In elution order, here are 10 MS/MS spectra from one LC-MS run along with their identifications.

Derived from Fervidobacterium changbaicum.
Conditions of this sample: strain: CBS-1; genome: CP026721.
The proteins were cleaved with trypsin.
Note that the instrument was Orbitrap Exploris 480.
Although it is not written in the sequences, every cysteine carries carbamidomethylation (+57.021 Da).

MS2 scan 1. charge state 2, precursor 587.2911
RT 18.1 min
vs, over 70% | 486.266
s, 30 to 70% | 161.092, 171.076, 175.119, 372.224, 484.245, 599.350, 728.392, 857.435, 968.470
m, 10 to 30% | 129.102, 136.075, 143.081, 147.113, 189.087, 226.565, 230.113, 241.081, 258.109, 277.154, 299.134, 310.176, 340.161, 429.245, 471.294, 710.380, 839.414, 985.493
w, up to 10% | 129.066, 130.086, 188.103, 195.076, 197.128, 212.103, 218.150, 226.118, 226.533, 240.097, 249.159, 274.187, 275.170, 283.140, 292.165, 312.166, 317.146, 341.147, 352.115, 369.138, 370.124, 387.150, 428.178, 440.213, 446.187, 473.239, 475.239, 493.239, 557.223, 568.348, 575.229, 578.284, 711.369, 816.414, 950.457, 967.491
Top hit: STQEEIGGPGAK [secure, 99%]
Ions assigned: 147.11 = y1, 218.15 = y2, 275.17 = y3, 372.22 = y4, 429.25 = y5, 486.27 = y6, 599.35 = y7, 728.39 = y8, 857.44 = y9, 985.49 = y10, 189.09 = b2, 317.15 = b3, 446.19 = b4, 575.23 = b5, 129.10 = y1-H2O, 130.09 = y1-NH3, 710.38 = y8-H2O, 711.37 = y8-NH3, 967.49 = y10-H2O, 968.47 = y10-NH3, 484.25 = y10-H2O²⁺, 171.08 = b2-H2O, 299.13 = b3-H2O, 428.18 = b4-H2O, 557.22 = b5-H2O, 161.09 = a2, 578.28 = prec-H2O²⁺, 129.07 = internal GA, 212.10 = internal GGP, 226.12 = internal PGA, 230.11 = internal TQ, 240.10 = internal QE-H2O, 258.11 = internal QE, 283.14 = internal GPGA, 369.14 = internal QEE-H2O, 387.15 = internal QEE

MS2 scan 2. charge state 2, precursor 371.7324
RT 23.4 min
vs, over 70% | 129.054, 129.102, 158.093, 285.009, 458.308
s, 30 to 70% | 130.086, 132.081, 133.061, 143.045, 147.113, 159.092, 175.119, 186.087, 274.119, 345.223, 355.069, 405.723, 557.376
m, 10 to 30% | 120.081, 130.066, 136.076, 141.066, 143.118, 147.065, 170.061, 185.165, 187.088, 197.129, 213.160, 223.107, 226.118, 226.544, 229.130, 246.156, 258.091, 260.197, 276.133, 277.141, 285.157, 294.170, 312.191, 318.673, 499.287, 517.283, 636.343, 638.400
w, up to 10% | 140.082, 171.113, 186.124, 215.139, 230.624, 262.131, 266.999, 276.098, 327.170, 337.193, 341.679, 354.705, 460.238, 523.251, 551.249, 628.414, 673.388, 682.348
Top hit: NAVLVAR [secure, 99%]
Ions assigned: 175.12 = y1, 246.16 = y2, 345.22 = y3, 458.31 = y4, 557.38 = y5, 628.41 = y6, 186.09 = b2, 285.16 = b3, 229.13 = y2-NH3, 158.09 = a2, 187.09 = b2+i

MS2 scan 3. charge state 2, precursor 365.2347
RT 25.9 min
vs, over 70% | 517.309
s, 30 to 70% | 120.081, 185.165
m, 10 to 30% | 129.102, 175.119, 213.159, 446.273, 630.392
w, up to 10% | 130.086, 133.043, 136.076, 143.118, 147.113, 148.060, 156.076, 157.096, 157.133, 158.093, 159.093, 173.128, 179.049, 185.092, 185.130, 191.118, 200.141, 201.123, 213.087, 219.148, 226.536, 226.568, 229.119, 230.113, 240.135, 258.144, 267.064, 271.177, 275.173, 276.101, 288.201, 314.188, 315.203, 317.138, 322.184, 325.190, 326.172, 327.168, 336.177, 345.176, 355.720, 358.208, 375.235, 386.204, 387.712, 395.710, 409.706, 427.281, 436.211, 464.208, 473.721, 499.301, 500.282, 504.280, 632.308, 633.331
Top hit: VIAASIR [secure, 99%]
Ions assigned: 175.12 = y1, 288.20 = y2, 375.24 = y3, 446.27 = y4, 517.31 = y5, 630.39 = y6, 213.16 = b2, 158.09 = y1-NH3, 271.18 = y2-NH3, 358.21 = y3-NH3, 499.30 = y5-H2O, 500.28 = y5-NH3, 185.17 = a2, 157.13 = internal IA-CO, 173.13 = internal SI-CO, 185.13 = internal IA, 201.12 = internal SI, 230.11 = internal AAS

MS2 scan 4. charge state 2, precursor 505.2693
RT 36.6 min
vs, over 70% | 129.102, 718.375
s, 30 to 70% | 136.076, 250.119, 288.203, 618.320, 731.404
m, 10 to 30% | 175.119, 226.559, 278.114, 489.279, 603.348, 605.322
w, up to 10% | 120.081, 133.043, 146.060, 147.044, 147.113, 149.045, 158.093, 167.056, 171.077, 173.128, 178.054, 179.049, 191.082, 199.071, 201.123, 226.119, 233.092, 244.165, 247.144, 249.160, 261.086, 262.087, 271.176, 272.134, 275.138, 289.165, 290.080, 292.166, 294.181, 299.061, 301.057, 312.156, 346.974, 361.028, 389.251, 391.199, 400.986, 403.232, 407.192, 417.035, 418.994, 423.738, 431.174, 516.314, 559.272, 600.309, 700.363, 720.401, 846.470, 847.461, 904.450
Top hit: YKDSIDLR [secure, 99%]
Ions assigned: 175.12 = y1, 288.20 = y2, 403.23 = y3, 516.31 = y4, 603.35 = y5, 718.38 = y6, 846.47 = y7, 423.74 = y7²⁺, 292.17 = b2, 407.19 = b3, 158.09 = y1-NH3, 271.18 = y2-NH3, 700.36 = y6-H2O, 275.14 = b2-NH3, 136.08 = Y immonium

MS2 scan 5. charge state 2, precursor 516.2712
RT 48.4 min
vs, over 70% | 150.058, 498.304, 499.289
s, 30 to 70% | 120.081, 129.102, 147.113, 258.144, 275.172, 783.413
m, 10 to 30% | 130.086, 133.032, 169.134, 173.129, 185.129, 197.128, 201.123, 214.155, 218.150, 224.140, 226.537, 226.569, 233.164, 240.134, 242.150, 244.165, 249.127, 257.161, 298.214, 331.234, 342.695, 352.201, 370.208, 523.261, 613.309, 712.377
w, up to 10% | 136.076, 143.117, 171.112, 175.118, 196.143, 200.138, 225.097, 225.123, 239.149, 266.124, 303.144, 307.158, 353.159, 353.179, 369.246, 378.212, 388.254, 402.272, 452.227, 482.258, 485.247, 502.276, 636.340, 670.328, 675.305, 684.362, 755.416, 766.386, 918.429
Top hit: FISHQVAVM [secure, 99%]
Ions assigned: 150.06 = y1, 249.13 = y2, 485.25 = b4, 613.31 = b5, 307.16 = b5²⁺, 712.38 = b6, 783.41 = b7, 766.39 = b7-NH3, 233.16 = a2, 755.42 = a7, 353.16 = internal SHQ, 452.23 = internal SHQV, 120.08 = F immonium

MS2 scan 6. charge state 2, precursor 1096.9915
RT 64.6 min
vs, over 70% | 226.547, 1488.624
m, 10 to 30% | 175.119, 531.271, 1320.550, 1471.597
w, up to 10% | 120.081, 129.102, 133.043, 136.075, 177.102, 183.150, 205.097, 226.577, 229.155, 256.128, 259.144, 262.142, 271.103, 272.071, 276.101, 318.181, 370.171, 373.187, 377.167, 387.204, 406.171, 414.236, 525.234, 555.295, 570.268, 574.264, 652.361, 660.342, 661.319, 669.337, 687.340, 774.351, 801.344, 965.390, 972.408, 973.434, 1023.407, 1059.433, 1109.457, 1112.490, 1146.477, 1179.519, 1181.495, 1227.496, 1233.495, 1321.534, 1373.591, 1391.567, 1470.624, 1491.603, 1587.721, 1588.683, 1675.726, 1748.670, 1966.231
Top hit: GFIGGSSVPASSSSGNNYFDKD [secure, 99%]
Ions assigned: 262.14 = y2, 377.17 = y3, 801.34 = y6, 972.41 = y8, 1059.43 = y9, 1146.48 = y10, 1233.50 = y11, 1320.55 = y12, 1391.57 = y13, 1488.62 = y14, 1587.72 = y15, 205.10 = b2, 318.18 = b3, 1470.62 = y14-H2O, 1471.60 = y14-NH3, 687.34 = b8-H2O, 177.10 = a2, 256.13 = internal PAS, 120.08 = F immonium, 136.08 = Y immonium

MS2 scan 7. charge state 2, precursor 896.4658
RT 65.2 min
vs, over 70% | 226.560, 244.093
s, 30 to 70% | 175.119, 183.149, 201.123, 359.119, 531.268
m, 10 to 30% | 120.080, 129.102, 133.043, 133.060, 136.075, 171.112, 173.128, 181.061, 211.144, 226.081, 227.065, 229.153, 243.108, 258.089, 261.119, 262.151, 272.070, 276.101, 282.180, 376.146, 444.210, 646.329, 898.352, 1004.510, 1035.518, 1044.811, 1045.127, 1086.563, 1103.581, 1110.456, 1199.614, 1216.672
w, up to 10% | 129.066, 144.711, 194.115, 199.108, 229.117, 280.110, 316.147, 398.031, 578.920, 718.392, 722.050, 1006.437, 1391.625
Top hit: SIKNFQGATGVISIDQN [secure, 99%]
Ions assigned: 133.06 = y1, 261.12 = y2, 376.15 = y3, 201.12 = b2, 718.39 = b6, 1004.51 = b10, 1103.58 = b11, 1216.67 = b12, 243.11 = y2-H2O, 244.09 = y2-NH3, 359.12 = y3-NH3, 1086.56 = b11-NH3, 173.13 = a2, 316.15 = internal SID, 444.21 = internal SIDQ, 120.08 = F immonium

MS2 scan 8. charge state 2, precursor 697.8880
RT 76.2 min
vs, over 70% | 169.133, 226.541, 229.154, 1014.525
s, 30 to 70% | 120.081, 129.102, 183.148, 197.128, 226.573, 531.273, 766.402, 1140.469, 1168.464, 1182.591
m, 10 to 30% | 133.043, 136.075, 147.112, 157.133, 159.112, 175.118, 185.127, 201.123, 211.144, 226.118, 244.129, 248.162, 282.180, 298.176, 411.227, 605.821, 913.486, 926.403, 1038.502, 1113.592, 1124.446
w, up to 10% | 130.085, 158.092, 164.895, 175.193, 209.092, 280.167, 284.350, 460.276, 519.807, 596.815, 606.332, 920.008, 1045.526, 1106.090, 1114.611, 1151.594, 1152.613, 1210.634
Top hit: ALPVTFGANLYTK [secure, 99%]
Ions assigned: 147.11 = y1, 248.16 = y2, 411.23 = y3, 766.40 = y7, 913.49 = y8, 1014.53 = y9, 1113.59 = y10, 1210.63 = y11, 605.82 = y11²⁺, 185.13 = b2, 282.18 = b3, 129.10 = y1-H2O, 130.09 = y1-NH3, 596.82 = y11-H2O²⁺, 157.13 = a2, 280.17 = internal PVT-H2O, 298.18 = internal PVT, 120.08 = F immonium, 136.08 = Y immonium

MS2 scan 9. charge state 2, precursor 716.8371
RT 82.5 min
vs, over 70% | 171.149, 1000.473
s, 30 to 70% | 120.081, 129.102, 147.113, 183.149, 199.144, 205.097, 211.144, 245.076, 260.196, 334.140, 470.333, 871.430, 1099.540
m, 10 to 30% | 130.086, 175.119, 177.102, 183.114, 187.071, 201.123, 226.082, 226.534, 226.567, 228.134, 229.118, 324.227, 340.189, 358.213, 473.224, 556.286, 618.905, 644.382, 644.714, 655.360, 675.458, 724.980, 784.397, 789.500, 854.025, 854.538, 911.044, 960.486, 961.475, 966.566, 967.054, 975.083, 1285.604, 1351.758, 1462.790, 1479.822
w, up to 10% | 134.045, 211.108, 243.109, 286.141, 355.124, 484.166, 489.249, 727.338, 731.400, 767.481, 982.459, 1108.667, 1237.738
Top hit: FGEVESEVFSFR [probable, 90%]
Ions assigned: 175.12 = y1, 556.29 = y4, 655.36 = y5, 784.40 = y6, 871.43 = y7, 1000.47 = y8, 1099.54 = y9, 1285.60 = y11, 205.10 = b2, 334.14 = b3, 982.46 = y8-H2O, 177.10 = a2, 286.14 = internal GEV, 120.08 = F immonium

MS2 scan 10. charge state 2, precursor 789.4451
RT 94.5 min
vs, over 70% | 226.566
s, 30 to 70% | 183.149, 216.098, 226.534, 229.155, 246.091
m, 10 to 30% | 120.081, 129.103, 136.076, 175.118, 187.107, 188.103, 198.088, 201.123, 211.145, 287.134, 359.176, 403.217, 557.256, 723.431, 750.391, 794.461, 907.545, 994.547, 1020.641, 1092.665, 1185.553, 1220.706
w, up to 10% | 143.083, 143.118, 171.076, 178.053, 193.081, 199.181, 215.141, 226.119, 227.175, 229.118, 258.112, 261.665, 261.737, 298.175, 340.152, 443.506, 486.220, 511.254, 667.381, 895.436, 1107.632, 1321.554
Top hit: DLQEALIAAHNLLR via the M+1 peak [secure, 99%]
Ions assigned: 175.12 = y1, 723.43 = y6, 794.46 = y7, 907.55 = y8, 1020.64 = y9, 1220.71 = y11, 229.12 = b2, 486.22 = b4, 557.26 = b5, 340.15 = b3-NH3, 201.12 = a2